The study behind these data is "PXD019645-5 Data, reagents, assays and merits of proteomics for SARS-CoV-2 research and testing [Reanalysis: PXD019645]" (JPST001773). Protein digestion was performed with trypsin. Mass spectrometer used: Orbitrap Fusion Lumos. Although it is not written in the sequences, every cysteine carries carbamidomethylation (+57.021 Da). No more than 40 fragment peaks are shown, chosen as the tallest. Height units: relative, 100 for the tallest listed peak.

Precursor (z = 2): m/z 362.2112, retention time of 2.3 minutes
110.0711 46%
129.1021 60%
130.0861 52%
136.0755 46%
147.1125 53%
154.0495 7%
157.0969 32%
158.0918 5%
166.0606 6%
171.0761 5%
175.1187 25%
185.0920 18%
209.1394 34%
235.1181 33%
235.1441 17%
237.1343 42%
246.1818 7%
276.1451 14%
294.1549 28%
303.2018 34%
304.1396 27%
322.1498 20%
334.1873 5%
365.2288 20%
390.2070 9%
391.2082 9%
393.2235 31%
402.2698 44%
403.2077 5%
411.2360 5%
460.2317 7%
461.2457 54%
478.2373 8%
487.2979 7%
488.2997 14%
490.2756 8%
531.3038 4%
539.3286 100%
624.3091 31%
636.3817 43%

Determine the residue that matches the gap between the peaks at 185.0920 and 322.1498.
Observed difference: 137.0578. Matching residue: histidine (H). Residue mass: 137.0589.

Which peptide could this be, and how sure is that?
SPHVGVK
Confidence: very strong, 99%

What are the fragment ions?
{"110.0711": "immonium H", "129.1021": "y1-H2O", "130.0861": "y1-NH3", "147.1125": "y1", "157.0969": "a2", "185.0920": "b2", "209.1394": "internal HV-CO", "235.1181": "internal PH", "237.1343": "internal HV", "246.1818": "y2", "294.1549": "a3", "303.2018": "y3", "304.1396": "b3-H2O", "322.1498": "b3", "334.1873": "internal PHV", "391.2082": "internal PHVG", "393.2235": "internal HVGV", "402.2698": "y4", "403.2077": "b4-H2O", "460.2317": "b5-H2O", "478.2373": "b5", "490.2756": "internal PHVGV", "539.3286": "y5", "636.3817": "y6"}